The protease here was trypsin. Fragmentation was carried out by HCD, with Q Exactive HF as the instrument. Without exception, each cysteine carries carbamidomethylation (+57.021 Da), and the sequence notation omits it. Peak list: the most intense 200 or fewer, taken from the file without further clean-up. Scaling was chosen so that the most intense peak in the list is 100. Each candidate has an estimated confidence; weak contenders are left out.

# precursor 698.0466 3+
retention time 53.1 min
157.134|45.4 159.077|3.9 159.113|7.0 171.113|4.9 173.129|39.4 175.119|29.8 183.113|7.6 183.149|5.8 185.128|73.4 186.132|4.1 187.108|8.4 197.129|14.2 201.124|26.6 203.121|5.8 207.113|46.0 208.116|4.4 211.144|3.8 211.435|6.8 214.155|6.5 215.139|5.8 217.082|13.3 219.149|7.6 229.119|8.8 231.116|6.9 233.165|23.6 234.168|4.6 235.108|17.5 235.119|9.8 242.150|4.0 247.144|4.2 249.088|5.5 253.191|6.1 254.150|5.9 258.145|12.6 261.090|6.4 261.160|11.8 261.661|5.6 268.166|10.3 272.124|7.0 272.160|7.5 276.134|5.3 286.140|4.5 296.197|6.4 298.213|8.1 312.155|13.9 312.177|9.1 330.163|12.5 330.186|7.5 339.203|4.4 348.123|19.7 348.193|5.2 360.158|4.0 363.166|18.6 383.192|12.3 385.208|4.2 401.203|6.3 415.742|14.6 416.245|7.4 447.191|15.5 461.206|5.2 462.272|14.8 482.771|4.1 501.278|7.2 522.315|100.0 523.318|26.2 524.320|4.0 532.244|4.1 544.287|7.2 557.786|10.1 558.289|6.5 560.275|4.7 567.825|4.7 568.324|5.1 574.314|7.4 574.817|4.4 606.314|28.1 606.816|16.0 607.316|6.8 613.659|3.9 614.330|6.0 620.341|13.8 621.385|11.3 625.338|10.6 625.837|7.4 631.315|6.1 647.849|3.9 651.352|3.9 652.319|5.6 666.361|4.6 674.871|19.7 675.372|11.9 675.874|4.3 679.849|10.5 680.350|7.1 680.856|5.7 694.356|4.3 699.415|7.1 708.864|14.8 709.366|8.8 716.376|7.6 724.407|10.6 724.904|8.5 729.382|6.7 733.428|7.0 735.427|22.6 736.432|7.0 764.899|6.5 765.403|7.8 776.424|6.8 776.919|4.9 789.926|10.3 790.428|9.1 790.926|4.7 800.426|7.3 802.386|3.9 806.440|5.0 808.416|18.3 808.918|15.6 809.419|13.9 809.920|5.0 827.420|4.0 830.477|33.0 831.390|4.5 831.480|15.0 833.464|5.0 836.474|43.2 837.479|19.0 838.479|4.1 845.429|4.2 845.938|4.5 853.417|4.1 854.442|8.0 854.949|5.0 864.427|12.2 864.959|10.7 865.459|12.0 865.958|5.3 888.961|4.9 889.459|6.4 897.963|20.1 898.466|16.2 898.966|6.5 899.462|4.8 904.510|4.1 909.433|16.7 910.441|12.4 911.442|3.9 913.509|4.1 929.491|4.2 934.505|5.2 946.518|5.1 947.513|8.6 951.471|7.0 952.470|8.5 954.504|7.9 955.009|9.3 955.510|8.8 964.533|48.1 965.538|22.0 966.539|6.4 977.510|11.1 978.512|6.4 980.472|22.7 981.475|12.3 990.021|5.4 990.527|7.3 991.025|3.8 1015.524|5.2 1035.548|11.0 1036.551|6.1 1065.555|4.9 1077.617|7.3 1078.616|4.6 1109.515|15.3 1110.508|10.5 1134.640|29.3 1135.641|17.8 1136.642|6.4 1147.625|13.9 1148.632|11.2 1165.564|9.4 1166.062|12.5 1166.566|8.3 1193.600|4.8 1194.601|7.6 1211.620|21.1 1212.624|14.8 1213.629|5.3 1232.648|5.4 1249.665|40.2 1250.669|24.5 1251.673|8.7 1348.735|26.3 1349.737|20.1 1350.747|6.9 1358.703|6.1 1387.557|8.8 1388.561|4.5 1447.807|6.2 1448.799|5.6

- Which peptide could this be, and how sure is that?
  IALSEMVVDGIQTNVPLHR (99%)

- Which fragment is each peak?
  a2+ 157.134
internal GI 171.113
y1+ 175.119
internal PL-CO 183.149
b2+ 185.128
b2+ 13C 186.132
internal VP 197.129
internal MV-CO 203.121
internal PL 211.144
internal IQ-CO 214.155
internal SE 217.082
internal MV 231.116
internal IQ 242.150
internal ALS-H2O 254.150
internal EM 261.090
internal VDG 272.124
internal ALS 272.160
internal DGI 286.140
b3+ 298.213
y2+ 312.177
internal MVV 330.186
internal SEM 348.123
internal EMV 360.158
internal VDGI 385.208
internal ALSE 401.203
internal SEMV 447.191
internal LSEM 461.206
y8++ 482.771
y4+ 522.315
y4+ 13C 523.318
y4+ 13C2 524.320
y10++ 567.825
y10++ 13C 568.324
y5+ 621.385
y11++ 625.338
y11++ 13C 625.837
y12-NH3++ 666.361
y12++ 674.871
y12++ 13C 675.372
y12++ 13C2 675.874
y13++ 724.407
y13++ 13C 724.904
y6+ 735.427
y6+ 13C 736.432
y14++ 789.926
y14++ 13C 790.428
y14++ 13C2 790.926
y7+ 836.474
y7+ 13C 837.479
y7+ 13C2 838.479
y15++ 854.442
y15++ 13C 854.949
y16-H2O++ 888.961
y16-H2O++ 13C 889.459
y16++ 897.963
y16++ 13C 898.466
y16++ 13C2 898.966
y16++ 13C3 899.462
y8-H2O+ 946.518
y8-NH3+ 947.513
y17++ 954.504
y17++ 13C 955.009
y17++ 13C2 955.510
y8+ 964.533
y8+ 13C 965.538
y8+ 13C2 966.539
y18++ 990.021
y18++ 13C 990.527
y18++ 13C2 991.025
y9+ 1077.617
y9+ 13C 1078.616
y10+ 1134.640
y10+ 13C 1135.641
y10+ 13C2 1136.642
y11-NH3+ 1232.648
y11+ 1249.665
y11+ 13C 1250.669
y11+ 13C2 1251.673
y12+ 1348.735
y12+ 13C 1349.737
y12+ 13C2 1350.747
y13+ 1447.807
y13+ 13C 1448.799
Probably co-isolated: TVELGEAVFWSR [z=2] - b2+ 201.124, b3+ 330.163, y6+ 765.403, y8+ 951.471, y10+ 1193.600